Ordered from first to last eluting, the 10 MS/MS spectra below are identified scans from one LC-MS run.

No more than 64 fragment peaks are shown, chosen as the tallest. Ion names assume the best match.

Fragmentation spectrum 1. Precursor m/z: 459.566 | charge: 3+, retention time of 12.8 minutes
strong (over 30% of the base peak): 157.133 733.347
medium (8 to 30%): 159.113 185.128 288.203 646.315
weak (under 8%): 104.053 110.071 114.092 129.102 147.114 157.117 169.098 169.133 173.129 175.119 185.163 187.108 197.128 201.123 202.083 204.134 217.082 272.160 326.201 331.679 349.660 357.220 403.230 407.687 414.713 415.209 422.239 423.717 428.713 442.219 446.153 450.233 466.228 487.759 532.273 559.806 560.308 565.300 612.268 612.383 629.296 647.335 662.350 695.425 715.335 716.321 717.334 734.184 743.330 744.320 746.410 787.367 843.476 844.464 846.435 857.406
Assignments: y1 at 175.119, y5 at 560.308, y6 at 647.335, y7 at 746.410, y8 at 843.476, y8++ at 422.239, y9++ at 487.759, b2 at 187.108, y3-NH3 at 357.220, b2-H2O at 169.098, a2 at 159.113, imm. M at 104.053
Candidates, best first:
* SVTDMPVSGEAKR, 0.90
Modifications: none
Theoretical neutral mass: 1375.6766 Da
Protein match: Endonuclease/exonuclease/phosphatase (Amuc_1518, B2ULF2)
Protein's organism: Akkermansia muciniphila
Probable co-eluting peptide: ALSNEDLR (2+, m/z 459.24): b2 at 185.128, b3 at 272.160, y2 at 288.203, y3 at 403.230, y4 at 532.273, y5 at 646.315, y6 at 733.347, y7 at 846.435

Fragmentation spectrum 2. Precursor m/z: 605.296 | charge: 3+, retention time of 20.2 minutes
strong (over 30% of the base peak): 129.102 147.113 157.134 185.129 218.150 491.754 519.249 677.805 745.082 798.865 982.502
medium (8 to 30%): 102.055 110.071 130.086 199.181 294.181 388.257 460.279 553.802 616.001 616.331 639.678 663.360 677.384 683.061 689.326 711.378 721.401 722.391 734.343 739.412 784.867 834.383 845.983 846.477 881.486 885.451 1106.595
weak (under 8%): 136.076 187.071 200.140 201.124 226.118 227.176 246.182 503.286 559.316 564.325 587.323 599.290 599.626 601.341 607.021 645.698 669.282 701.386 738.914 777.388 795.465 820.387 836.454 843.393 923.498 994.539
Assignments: y1 at 147.113, y2 at 218.150, y7 at 777.388, b3 at 460.279, b8++ at 519.249, b11++ at 677.805, b12++ at 734.343, b13++ at 798.865, b14++ at 834.383, y1-H2O at 129.102, y1-NH3 at 130.086, y2-H2O at 200.140, y2-NH3 at 201.124, y14-H2O++ at 820.387, p-H2O+++ at 599.290, imm. E at 102.055, imm. Y at 136.076, p-H2O+++ isotope at 599.626
Candidates, best first:
* RFRYANNDMADLEAK, 0.90
Modifications: none
Theoretical neutral mass: 1812.8577 Da
Protein match: 2-amino-3-ketobutyrate coenzyme A ligase (kbl, B2ULD3)
Protein's organism: Akkermansia muciniphila
Probable co-eluting peptide: ALADLDKTIKKNPQGLAHDAAVK (4+, m/z 605.09): b2 at 185.129, y2 at 246.182, y4 at 388.257, y5 at 503.286, y7 at 711.378, y9 at 881.486, y11 at 1106.595

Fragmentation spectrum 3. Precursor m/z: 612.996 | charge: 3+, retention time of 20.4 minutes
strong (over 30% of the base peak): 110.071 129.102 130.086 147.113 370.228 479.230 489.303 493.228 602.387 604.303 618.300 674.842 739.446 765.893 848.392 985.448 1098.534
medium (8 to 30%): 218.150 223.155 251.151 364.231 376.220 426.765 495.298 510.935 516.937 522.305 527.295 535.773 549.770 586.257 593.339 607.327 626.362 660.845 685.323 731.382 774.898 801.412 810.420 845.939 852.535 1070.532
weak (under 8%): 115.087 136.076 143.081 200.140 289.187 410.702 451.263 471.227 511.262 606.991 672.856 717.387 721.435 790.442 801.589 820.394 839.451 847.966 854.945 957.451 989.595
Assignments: y1 at 147.113, y2 at 218.150, y3 at 289.187, y4 at 376.220, y5 at 489.303, y6 at 602.387, y7 at 739.446, y7++ at 370.228, y8 at 852.535, y8++ at 426.765, y9 at 989.595, y9++ at 495.298, y11++ at 626.362, y14++ at 790.442, y14+++ at 527.295, b2 at 143.081, b5 at 471.227, b6 at 586.257, b7 at 685.323, b8 at 848.392, b9 at 985.448, b9++ at 493.228, b10 at 1098.534, b10++ at 549.770, b11++ at 618.300, b12++ at 674.842, b13++ at 731.382, b14++ at 774.898, b15++ at 810.420, b16++ at 845.939, y1-H2O at 129.102, y1-NH3 at 130.086, y2-H2O at 200.140, y7-H2O at 721.435, b14-H2O++ at 765.893, b15-H2O++ at 801.412, a2 at 115.087, a8 at 820.394, a9 at 957.451, a10 at 1070.532, p-H2O+++ at 606.991, p-NH3+++ at 607.327, HI-CO internal at 223.155, HI internal at 251.151, HIIS internal at 451.263, imm. H at 110.071, imm. Y at 136.076
Candidates, best first:
* AADGRDVYHIHIISAAK, 0.99
Modifications: none
Theoretical neutral mass: 1835.9642 Da
Protein match: Uncharacterized protein (Amuc_0513, B2UNY1)
Protein's organism: Akkermansia muciniphila

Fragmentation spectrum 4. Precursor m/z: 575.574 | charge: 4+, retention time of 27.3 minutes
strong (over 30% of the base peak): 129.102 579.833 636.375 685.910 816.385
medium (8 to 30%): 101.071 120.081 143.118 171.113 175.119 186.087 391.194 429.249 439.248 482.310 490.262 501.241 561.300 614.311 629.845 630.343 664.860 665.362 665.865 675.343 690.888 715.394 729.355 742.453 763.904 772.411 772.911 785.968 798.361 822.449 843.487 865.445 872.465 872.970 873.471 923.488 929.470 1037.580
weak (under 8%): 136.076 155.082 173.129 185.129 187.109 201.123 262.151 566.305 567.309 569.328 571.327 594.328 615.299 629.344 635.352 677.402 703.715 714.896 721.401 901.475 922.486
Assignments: y1 at 175.119, y9++ at 579.833, y10++ at 636.375, y11++ at 685.910, y12++ at 742.453, y13++ at 785.968, y14++ at 843.487, b4 at 501.241, b6 at 729.355, b7 at 816.385, b8 at 929.470, y11-NH3++ at 677.402, a8 at 901.475, SI-CO internal at 173.129, SI internal at 201.123, imm. Q at 101.071
Candidates, best first:
* NRTEIDSIVLTEREKVQLR, 0.90
Modifications: none
Theoretical neutral mass: 2298.2656 Da
Protein match: non-specific serine/threonine protein kinase (Amuc_1421, B2UKX1)
Protein's organism: Akkermansia muciniphila
Probable co-eluting peptide: LAVMRDGNKIAELDVNAVESR (4+, m/z 575.81): b2 at 185.129, y2 at 262.151, y3 at 391.194, y4 at 490.262, y5 at 561.300, y6 at 675.343

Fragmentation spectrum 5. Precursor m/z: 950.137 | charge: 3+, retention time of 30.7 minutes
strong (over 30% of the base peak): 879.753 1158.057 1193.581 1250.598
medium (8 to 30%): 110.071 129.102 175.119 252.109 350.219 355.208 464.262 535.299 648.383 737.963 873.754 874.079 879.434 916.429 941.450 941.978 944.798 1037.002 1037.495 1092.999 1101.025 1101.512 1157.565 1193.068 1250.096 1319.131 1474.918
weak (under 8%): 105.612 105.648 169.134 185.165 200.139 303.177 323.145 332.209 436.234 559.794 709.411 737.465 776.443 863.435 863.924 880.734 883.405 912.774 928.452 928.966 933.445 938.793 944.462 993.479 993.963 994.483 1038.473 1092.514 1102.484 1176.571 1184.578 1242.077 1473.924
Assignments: y1 at 175.119, y5 at 709.411, y5++ at 355.208, y15++ at 863.435, y20++ at 1157.565, y21++ at 1193.068, y22++ at 1250.096, b3 at 350.219, b4 at 464.262, b5 at 535.299, b6 at 648.383, b7 at 776.443, y4-NH3++ at 303.177, b3-H2O at 332.209, a2 at 185.165, p-NH3+++ at 944.462, HNA internal at 323.145, HNAL internal at 436.234, imm. H at 110.071, p-NH3+++ isotope at 944.798
Candidates, best first:
* LVHNALQSMEGIVTESEEGDSRYKR, 0.90
Modifications: none
Theoretical neutral mass: 2847.3821 Da
Protein match: KH domain-containing protein (CXT95_09190, A0A2N8HZ16)
Protein's organism: Akkermansia muciniphila

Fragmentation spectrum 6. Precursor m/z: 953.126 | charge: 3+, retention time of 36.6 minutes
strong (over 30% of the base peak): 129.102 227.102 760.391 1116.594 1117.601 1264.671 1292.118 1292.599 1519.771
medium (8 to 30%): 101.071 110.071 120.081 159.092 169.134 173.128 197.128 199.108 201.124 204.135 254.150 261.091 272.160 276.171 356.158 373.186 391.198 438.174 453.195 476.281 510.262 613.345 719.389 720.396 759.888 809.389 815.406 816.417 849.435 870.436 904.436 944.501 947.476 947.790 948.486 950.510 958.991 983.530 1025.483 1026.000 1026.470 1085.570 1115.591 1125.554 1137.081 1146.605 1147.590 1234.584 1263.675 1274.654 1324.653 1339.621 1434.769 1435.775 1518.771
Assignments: y2 at 204.135, y5 at 476.281, y6 at 613.345, y8 at 870.436, y9 at 983.530, y10 at 1146.605, y11 at 1274.654, y13 at 1518.771, y13++ at 759.888, b2 at 276.171, b3 at 391.198, b7 at 809.389, y1-H2O at 129.102, y14-NH3++ at 815.406, b3-H2O at 373.186, imm. Q at 101.071, imm. H at 110.071, imm. F at 120.081, imm. W at 159.092, y13++ isotope at 760.391, y13 isotope at 1519.771
Candidates, best first:
* FKDSMSITDWQPFQYLEQHGSKGK, 0.90
Modifications: none
Theoretical neutral mass: 2856.3541 Da
Protein match: Peptidase M16 domain protein (Amuc_0576, B2UPD6)
Protein's organism: Akkermansia muciniphila

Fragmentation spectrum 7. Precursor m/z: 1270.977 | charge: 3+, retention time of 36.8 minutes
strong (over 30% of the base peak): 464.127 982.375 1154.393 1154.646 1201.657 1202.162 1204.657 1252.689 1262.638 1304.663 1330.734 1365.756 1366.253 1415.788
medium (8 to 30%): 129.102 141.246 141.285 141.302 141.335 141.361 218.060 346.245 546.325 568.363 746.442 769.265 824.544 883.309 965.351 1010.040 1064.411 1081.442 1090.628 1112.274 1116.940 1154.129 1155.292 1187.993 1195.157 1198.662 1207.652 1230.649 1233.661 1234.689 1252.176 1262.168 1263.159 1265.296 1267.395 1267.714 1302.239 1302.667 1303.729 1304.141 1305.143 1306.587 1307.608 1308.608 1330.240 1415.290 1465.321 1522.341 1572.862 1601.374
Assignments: y3 at 346.245, y5 at 546.325, y7 at 746.442, y11 at 1204.657, y12 at 1303.729, y23++ at 1201.657, y24++ at 1252.176, y27++ at 1365.756, y28++ at 1415.290, b2 at 218.060, b4 at 464.127, b7 at 769.265, b8 at 883.309, b9 at 982.375, b10 at 1081.442, b26++ at 1304.141, y1-H2O at 129.102, b9-NH3 at 965.351, b10-NH3 at 1064.411, p-NH3+++ at 1265.296, y23++ isotope at 1202.162, y24++ isotope at 1252.689, y27++ isotope at 1366.253, y28++ isotope at 1415.788
Candidates, best first:
* NCMDFGTNVVAGVTPGKGGQLFEGKVPVFDTVAEAKK, 0.90
Modifications: none
Theoretical neutral mass: 3809.9121 Da
Protein match: Succinate--CoA ligase [ADP-forming] subunit alpha (sucD, B2UMH4)
Protein's organism: Akkermansia muciniphila

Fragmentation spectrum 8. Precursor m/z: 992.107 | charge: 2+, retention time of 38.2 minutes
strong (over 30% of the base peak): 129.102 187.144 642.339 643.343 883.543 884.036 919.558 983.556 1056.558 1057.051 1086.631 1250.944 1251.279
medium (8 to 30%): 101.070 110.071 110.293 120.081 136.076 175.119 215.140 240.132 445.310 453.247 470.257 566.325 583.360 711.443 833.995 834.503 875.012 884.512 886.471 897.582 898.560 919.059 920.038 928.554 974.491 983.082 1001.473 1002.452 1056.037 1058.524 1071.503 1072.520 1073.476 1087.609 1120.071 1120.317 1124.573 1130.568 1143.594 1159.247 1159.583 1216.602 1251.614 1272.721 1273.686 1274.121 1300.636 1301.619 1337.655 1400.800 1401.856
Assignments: y4 at 445.310, y8 at 897.582, b5 at 583.360, b6 at 711.443, b9 at 1086.631, b14++ at 833.995, b15++ at 883.543, b16++ at 919.059, y1-H2O at 129.102, y16-NH3++ at 919.558, b4-NH3 at 453.247, b5-NH3 at 566.325, b15-NH3++ at 875.012, p-H2O++ at 983.082, imm. F at 120.081, b14++ isotope at 834.503
Candidates, best first:
* KINNLKDFLPLLEKVAK, 0.90
Modifications: none
Theoretical neutral mass: 1982.1928 Da
Protein match: Chaperonin GroEL (groEL, B2UKV8)
Protein's organism: Akkermansia muciniphila

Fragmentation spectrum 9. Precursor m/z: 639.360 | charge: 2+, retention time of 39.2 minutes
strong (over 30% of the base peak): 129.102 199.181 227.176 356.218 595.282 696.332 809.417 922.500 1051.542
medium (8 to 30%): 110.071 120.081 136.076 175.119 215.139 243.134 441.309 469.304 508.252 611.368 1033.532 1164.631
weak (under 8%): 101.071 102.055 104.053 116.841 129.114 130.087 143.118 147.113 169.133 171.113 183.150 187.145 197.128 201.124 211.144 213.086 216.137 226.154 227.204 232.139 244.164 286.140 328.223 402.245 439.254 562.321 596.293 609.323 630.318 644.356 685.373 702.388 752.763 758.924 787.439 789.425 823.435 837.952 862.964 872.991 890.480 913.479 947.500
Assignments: y1 at 175.119, y2 at 232.139, y4 at 508.252, y5 at 595.282, y6 at 696.332, y7 at 809.417, y8 at 922.500, y9 at 1051.542, y10 at 1164.631, b2 at 227.176, b3 at 356.218, b4 at 469.304, y9-H2O at 1033.532, a2 at 199.181, a3 at 328.223, a4 at 441.309, IT-CO internal at 187.145, IT-H2O internal at 197.128, IT internal at 215.139, LE internal at 243.134, imm. E at 102.055, imm. F at 120.081, imm. R at 129.114
Candidates, best first:
* ILEIITSFEGR, 0.99
Modifications: none
Theoretical neutral mass: 1276.7027 Da
Protein match: DNA-directed RNA polymerase subunit beta (rpoB, B2UQY2)
Protein's organism: Akkermansia muciniphila

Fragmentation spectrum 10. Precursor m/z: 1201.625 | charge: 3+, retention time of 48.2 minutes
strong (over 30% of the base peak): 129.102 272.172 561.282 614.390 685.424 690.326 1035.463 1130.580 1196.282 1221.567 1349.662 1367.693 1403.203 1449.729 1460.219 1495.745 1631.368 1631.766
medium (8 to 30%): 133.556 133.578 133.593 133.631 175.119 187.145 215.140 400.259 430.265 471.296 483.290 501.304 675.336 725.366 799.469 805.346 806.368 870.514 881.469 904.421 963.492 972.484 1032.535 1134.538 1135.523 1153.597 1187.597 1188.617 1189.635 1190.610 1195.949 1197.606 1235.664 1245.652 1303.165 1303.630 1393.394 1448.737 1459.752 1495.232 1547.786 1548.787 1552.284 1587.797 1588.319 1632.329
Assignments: y1 at 175.119, y5 at 561.282, y6 at 690.326, y7 at 805.346, y8 at 904.421, y9 at 1035.463, y10 at 1134.538, y11 at 1221.567, y12 at 1349.662, y12++ at 675.336, y13 at 1448.737, y14 at 1547.786, y16++ at 881.469, y22++ at 1188.617, y23++ at 1245.652, y28++ at 1495.232, b2 at 215.140, b4 at 430.265, b5 at 501.304, b6 at 614.390, b7 at 685.424, b8 at 799.469, b9 at 870.514, b5-H2O at 483.290, b19-NH3++ at 963.492, a2 at 187.145, p-NH3+++ at 1195.949, LKSA internal at 400.259, p-NH3+++ isotope at 1196.282, y13 isotope at 1449.729, y28++ isotope at 1495.745, y14 isotope at 1548.787
Candidates, best first:
* TLKSALANAENNAELSVDTLVVKSVMVDEGPTMR, 0.99
Modifications: none
Theoretical neutral mass: 3601.8331 Da
Protein match: Large ribosomal subunit protein uL22 (rplV, B2UMT4)
Protein's organism: Akkermansia muciniphila

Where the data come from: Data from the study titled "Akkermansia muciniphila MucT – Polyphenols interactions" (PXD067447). The sample was prepared from Akkermansia muciniphila ATCC BAA-835. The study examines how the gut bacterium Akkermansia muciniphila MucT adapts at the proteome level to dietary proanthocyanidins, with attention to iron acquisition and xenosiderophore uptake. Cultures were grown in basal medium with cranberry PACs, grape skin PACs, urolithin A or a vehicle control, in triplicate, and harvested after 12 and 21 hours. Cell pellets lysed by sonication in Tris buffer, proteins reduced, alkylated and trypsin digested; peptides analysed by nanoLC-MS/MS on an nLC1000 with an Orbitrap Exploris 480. The sample: strain: MucT (ATCC BAA-835); material: cells; medium: basal medium; treatment: vehicle control; time: 21 h. The proteins underwent trypsin digestion. Peptides were fragmented with HCD and the spectra were recorded on Orbitrap Exploris 480.